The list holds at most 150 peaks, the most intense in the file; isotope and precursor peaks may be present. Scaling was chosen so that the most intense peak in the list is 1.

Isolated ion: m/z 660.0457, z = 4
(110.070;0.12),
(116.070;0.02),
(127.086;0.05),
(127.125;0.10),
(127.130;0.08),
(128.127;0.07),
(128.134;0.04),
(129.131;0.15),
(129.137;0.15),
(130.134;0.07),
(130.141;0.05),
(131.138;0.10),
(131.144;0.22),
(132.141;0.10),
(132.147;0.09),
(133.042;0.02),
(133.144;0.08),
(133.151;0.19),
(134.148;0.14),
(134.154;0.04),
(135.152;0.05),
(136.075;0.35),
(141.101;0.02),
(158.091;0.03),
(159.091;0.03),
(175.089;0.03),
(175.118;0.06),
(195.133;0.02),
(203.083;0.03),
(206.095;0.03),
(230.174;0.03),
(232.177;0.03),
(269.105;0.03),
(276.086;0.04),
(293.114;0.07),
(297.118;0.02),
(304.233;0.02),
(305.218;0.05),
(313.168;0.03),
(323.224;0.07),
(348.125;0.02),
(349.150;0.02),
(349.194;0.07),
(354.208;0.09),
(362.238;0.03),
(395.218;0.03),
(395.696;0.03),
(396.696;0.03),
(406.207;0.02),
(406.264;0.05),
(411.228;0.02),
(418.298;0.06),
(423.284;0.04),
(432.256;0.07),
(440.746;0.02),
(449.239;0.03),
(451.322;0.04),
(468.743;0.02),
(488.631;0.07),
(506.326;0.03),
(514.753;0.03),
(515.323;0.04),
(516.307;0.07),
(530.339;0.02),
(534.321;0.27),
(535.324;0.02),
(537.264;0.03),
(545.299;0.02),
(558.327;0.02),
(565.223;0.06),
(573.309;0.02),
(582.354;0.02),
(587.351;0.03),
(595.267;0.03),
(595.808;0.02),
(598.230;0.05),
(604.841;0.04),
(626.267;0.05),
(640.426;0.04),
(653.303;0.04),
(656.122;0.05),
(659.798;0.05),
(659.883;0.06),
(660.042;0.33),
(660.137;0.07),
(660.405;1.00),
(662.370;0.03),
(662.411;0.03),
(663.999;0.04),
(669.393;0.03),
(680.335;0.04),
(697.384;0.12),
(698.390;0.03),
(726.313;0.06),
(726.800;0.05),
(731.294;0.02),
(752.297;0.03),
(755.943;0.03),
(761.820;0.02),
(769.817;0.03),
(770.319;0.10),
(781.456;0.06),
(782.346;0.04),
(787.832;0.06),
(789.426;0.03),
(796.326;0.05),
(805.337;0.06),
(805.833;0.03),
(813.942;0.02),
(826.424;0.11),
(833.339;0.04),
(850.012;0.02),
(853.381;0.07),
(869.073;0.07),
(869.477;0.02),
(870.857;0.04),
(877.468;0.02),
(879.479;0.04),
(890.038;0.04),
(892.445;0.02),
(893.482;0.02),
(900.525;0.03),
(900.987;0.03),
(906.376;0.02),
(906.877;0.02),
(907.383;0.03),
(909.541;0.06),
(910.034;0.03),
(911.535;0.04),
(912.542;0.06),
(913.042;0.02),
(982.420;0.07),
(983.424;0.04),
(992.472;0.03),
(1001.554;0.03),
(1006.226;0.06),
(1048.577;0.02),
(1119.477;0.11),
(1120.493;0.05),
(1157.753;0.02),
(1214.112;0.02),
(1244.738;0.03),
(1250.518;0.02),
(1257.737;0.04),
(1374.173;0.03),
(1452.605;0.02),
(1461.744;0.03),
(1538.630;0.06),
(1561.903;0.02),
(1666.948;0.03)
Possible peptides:
1. (tmtpro)-TQYEAMASSNMHEAEEWYR (firm)
Modified residues: a TMTpro tag on the N-terminus; Monoisotopic mass: 2636.1596 Da; Share of listed intensity explained: 47%; Bonds covered: 14 of 18; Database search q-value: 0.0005; Measured neutral mass: 2636.154 Da
Identified fragments: Imm-Y = 136.075, parent^4+ = 660.042, b2 = 534.321, tag reporter = 131.144, tag reporter = 133.151, tag reporter = 129.131, tag reporter = 129.137, tag reporter = 134.148, Imm-H = 110.070, b3 = 697.384, b4 = 826.424, y8 = 1119.477, tag reporter = 127.125, tag reporter = 131.138, tag reporter = 132.141, tag reporter = 132.147, tag reporter = 133.144, tag reporter = 127.130, y6 = 853.381, y7 = 982.420, tag reporter = 130.134, b2-18 = 516.307, tag reporter = 128.127, y13^2+ = 805.337, y1 = 175.118, y12 = 1538.630, tag reporter = 135.152, b1 = 406.264, tag reporter = 130.141, y13-18^2+ = 796.326, y4 = 653.303, y7 isotope = 983.424, tag reporter = 134.154, tag reporter = 128.134, y5 = 782.346, y14^2+ = 870.857, Imm-W = 159.091, a3 = 669.393, y13^2+ isotope = 805.833, b3 isotope = 698.390, a2 = 506.326, y15^2+ 2nd isotope = 907.383, y1-17 = 158.091, y12^2+ = 769.817, y15^2+ = 906.376, y15^2+ isotope = 906.877, b2 isotope = 535.324, y9 = 1250.518

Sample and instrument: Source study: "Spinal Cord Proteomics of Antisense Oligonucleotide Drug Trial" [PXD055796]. Sample: Homo sapiens. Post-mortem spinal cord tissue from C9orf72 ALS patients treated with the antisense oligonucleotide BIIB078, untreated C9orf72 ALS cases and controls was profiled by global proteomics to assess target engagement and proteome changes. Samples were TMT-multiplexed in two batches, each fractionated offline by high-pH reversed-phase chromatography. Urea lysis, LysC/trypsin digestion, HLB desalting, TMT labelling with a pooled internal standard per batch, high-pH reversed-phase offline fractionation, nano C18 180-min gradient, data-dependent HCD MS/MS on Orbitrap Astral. The sample: run type: fraction series; material: spinal cord tissue; extract: high-pH reversed-phase peptide fraction; fraction: 49. Digestion of the proteins employed trypsin. Recorded with HCD fragmentation (instrument: Orbitrap Astral).